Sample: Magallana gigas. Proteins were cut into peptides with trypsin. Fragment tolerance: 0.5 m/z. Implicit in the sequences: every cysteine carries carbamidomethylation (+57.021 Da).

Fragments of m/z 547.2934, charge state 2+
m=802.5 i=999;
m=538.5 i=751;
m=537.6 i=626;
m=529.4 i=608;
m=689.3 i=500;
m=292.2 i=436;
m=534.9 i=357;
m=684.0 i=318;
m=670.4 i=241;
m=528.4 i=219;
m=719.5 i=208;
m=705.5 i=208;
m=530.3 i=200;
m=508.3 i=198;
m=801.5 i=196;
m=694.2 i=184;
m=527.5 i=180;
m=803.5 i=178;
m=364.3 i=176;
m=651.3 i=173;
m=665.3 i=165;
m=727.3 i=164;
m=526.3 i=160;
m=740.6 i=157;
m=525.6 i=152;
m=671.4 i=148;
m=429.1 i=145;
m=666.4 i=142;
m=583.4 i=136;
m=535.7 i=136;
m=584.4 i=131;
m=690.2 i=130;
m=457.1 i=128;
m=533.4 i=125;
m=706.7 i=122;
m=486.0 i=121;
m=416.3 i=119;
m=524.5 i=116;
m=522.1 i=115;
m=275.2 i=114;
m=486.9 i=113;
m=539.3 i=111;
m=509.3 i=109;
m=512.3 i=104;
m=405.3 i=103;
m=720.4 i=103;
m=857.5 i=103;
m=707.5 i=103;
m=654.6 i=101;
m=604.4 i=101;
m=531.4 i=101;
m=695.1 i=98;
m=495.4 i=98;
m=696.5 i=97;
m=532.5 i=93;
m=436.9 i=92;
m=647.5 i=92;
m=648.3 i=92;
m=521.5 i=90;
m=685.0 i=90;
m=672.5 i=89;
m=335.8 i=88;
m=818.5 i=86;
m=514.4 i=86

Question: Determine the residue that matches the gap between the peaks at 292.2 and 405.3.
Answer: A difference of 113.1 is observed; it matches leucine or isoleucine (L/I), residue mass 113.1.

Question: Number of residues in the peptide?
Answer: 8 residues in total.

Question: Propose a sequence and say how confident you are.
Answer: YQLCLQIR
Assignment confidence: almost certain, 98%

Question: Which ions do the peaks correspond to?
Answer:
416.3  y3 +QIR
529.4  y4 +L
689.3  y5 +C
802.5  y6 +L
292.2  b2 +YQ
405.3  b3 +L
275.2  b2-17
538.5  prec-18^2
530.3  y4 isotope
690.2  y5 isotope
803.5  y6 isotope

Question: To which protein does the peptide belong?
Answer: Band 4.1-like protein 3 (CGI_10012680, K1Q988), residues 130 to 137 (shared; other genes: 9).

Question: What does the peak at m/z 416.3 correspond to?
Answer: m/z 416.3 = y3; the last 3 residues (QIR), charge 1+.